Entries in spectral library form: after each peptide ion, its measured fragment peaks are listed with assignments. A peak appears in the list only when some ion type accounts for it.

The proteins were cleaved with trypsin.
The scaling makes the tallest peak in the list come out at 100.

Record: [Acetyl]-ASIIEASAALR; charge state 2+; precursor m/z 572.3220
175.119; I=11 <y1>,
271.173; I=3 <y2-NH3>,
286.175; I=13 <a3>,
288.206; I=3 <y2>,
296.164; I=28 <b3-H2O>,
314.175; I=35 <b3>,
359.242; I=5 <y3>,
430.278; I=7 <y4>,
517.300; I=25 <y5>,
588.346; I=45 <y6>,
717.388; I=96 <y7>,
830.476; I=100 <y8>
Probability: 99%

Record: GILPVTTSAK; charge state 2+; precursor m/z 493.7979
129.101; I=12 <y1-H2O>,
143.118; I=29 <a2>,
147.112; I=7 <y1>,
171.113; I=20 <b2>,
183.149; I=1 <LP-CO internal>,
211.144; I=2 <LP internal>,
298.177; I=2 <PVT internal>,
305.181; I=4 <y3>,
399.224; I=2 <PVTT internal>,
406.230; I=5 <y4>,
507.277; I=19 <y5>,
606.346; I=13 <y6>,
685.386; I=3 <y7-H2O>,
703.399; I=100 <y7>,
816.483; I=11 <y8>
Probability: 99%